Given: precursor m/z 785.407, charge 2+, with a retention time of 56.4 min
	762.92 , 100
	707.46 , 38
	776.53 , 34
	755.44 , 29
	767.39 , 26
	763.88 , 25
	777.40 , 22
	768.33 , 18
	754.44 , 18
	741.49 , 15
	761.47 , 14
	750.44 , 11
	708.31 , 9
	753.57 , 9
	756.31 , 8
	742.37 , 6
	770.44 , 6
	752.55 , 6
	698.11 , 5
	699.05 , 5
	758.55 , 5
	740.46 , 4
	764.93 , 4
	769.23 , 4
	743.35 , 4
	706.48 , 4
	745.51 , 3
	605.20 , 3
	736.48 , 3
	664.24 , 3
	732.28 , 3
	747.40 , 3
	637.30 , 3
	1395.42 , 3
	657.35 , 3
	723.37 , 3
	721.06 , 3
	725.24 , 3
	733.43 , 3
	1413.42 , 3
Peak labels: 637.30 [y7] | 605.20 [b4] | 732.28 [b6-NH3] | 664.24 [a5] | 776.53 [precursor-H2O++]
Best hit: [+229.1629]-GGNFSGR[+28.0313]GGFGGSR
Conf.: less likely, 35%
Neutral mass: 1568.799 Da

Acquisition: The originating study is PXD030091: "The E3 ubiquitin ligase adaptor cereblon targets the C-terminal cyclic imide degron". The study covers Homo sapiens and Bos taurus. Conditions of this sample: strain: MM.1S; material: cells. Protein cleavage by trypsin. Mass spectrometer: Orbitrap Fusion Lumos. Fragmentation method: CID. Fragment tolerance: 0.5 m/z.